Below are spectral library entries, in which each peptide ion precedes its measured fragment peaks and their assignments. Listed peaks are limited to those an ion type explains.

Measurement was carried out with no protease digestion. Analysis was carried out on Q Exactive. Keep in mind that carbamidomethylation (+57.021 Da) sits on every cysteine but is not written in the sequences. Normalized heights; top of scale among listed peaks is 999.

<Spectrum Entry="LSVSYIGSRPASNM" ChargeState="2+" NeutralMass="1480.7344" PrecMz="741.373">
<peakList>
<pt x="159.113" rel_int="51" annotation="SV-CO internal"/>
<pt x="169.097" rel_int="26" annotation="PA internal"/>
<pt x="173.129" rel_int="74" annotation="a2"/>
<pt x="183.113" rel_int="37" annotation="b2-H2O"/>
<pt x="187.108" rel_int="73" annotation="SV internal"/>
<pt x="201.124" rel_int="120" annotation="b2"/>
<pt x="202.083" rel_int="18" annotation="SN internal"/>
<pt x="223.108" rel_int="59" annotation="SY-CO internal"/>
<pt x="247.075" rel_int="12" annotation="y2-NH3"/>
<pt x="249.160" rel_int="38" annotation="YI-CO internal"/>
<pt x="251.103" rel_int="67" annotation="SY internal"/>
<pt x="256.129" rel_int="58" annotation="PAS internal"/>
<pt x="264.101" rel_int="23" annotation="y2"/>
<pt x="274.140" rel_int="53" annotation="SVS internal"/>
<pt x="277.155" rel_int="38" annotation="YI internal"/>
<pt x="282.181" rel_int="110" annotation="b3-H2O"/>
<pt x="300.192" rel_int="13" annotation="b3"/>
<pt x="301.164" rel_int="26" annotation="GSR internal"/>
<pt x="332.161" rel_int="53" annotation="VSY-H2O internal"/>
<pt x="346.177" rel_int="46" annotation="SYI-H2O internal"/>
<pt x="350.171" rel_int="18" annotation="VSY internal"/>
<pt x="351.134" rel_int="19" annotation="y3"/>
<pt x="364.187" rel_int="54" annotation="SYI internal"/>
<pt x="369.214" rel_int="85" annotation="b4-H2O"/>
<pt x="370.173" rel_int="16" annotation="PASN internal"/>
<pt x="387.223" rel_int="37" annotation="b4"/>
<pt x="401.183" rel_int="38" annotation="y8-H2O^2"/>
<pt x="414.246" rel_int="29" annotation="IGSR internal"/>
<pt x="437.204" rel_int="21" annotation="SVSY internal"/>
<pt x="519.224" rel_int="140" annotation="y5"/>
<pt x="522.293" rel_int="33" annotation="a5"/>
<pt x="532.277" rel_int="65" annotation="b5-H2O"/>
<pt x="550.287" rel_int="25" annotation="b5"/>
<pt x="645.362" rel_int="14" annotation="b6-H2O"/>
<pt x="675.325" rel_int="49" annotation="y6"/>
<pt x="762.357" rel_int="137" annotation="y7"/>
<pt x="801.360" rel_int="26" annotation="y8-H2O"/>
<pt x="819.378" rel_int="999" annotation="y8"/>
<pt x="914.453" rel_int="21" annotation="y9-H2O"/>
<pt x="932.462" rel_int="646" annotation="y9"/>
<pt x="935.531" rel_int="28" annotation="a9"/>
<pt x="963.527" rel_int="101" annotation="b9"/>
<pt x="1078.501" rel_int="15" annotation="y10-NH3"/>
<pt x="1095.527" rel_int="315" annotation="y10"/>
<pt x="1103.624" rel_int="23" annotation="a11"/>
<pt x="1131.610" rel_int="17" annotation="b11"/>
<pt x="1164.548" rel_int="42" annotation="y11-H2O"/>
<pt x="1182.559" rel_int="492" annotation="y11"/>
<pt x="1190.662" rel_int="11" annotation="a12"/>
<pt x="1218.651" rel_int="25" annotation="b12"/>
<pt x="1281.628" rel_int="89" annotation="y12"/>
<pt x="1350.654" rel_int="13" annotation="y13-H2O"/>
<pt x="1368.656" rel_int="59" annotation="y13"/>
</peakList>
</Spectrum>
Confidence: 0.99

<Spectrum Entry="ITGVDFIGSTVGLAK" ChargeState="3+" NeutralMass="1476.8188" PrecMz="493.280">
<peakList>
<pt x="147.113" rel_int="54" annotation="y1"/>
<pt x="187.144" rel_int="164" annotation="a2"/>
<pt x="201.124" rel_int="59" annotation="y2-NH3"/>
<pt x="215.139" rel_int="62" annotation="b2"/>
<pt x="218.150" rel_int="165" annotation="y2"/>
<pt x="235.108" rel_int="76" annotation="DF-CO internal"/>
<pt x="240.135" rel_int="69" annotation="TGV-H2O internal"/>
<pt x="258.145" rel_int="46" annotation="TGV internal"/>
<pt x="263.103" rel_int="125" annotation="DF internal"/>
<pt x="272.125" rel_int="75" annotation="GVD internal"/>
<pt x="331.234" rel_int="42" annotation="y3"/>
<pt x="373.172" rel_int="176" annotation="TGVD internal"/>
<pt x="388.255" rel_int="535" annotation="y4"/>
<pt x="458.262" rel_int="56" annotation="a5"/>
<pt x="486.258" rel_int="156" annotation="b5"/>
<pt x="487.323" rel_int="290" annotation="y5"/>
<pt x="588.373" rel_int="162" annotation="y6"/>
<pt x="595.329" rel_int="47" annotation="y12-NH3^2"/>
<pt x="605.330" rel_int="125" annotation="a6"/>
<pt x="615.315" rel_int="160" annotation="b6-H2O"/>
<pt x="633.325" rel_int="133" annotation="b6"/>
<pt x="675.403" rel_int="167" annotation="y7"/>
<pt x="732.426" rel_int="999" annotation="y8"/>
<pt x="827.496" rel_int="64" annotation="y9-H2O"/>
<pt x="845.509" rel_int="61" annotation="y9"/>
</peakList>
</Spectrum>
Confidence: 0.99